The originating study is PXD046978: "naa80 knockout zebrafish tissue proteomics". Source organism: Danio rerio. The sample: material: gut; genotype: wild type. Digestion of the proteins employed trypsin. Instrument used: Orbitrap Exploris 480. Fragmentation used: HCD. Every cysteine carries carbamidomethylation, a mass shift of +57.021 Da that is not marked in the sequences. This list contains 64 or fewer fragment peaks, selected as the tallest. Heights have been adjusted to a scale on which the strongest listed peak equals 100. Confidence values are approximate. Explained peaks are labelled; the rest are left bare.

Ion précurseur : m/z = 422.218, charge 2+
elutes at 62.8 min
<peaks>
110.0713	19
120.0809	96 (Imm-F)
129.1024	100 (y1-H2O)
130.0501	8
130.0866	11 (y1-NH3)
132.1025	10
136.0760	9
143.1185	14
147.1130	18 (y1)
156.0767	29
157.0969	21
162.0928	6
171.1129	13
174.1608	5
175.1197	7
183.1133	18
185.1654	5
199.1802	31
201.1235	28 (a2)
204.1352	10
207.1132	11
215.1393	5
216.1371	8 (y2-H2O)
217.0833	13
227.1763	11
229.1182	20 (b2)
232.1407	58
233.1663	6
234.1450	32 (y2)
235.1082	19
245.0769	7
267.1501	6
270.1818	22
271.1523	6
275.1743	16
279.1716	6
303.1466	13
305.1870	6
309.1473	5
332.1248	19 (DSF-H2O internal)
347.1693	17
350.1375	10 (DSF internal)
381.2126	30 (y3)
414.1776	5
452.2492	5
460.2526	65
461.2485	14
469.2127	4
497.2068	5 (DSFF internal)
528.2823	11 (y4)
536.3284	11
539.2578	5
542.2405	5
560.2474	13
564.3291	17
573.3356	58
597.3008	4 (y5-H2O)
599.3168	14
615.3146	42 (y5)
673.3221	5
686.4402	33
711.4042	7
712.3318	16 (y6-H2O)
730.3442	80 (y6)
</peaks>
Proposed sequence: LDSFFSK
Confidence: 99%
Competing matches: -
PTMs: none | Chemical formula: C40H58N8O12 | Calculated monoisotopic mass: 842.4174 Da | Bond coverage: 6 of 6 | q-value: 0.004 | From protein: 6-phosphogluconate dehydrogenase, decarboxylating (pgd, F1Q883) | Peptide ends: one end was not made by the enzyme | Stretches of unproven order: none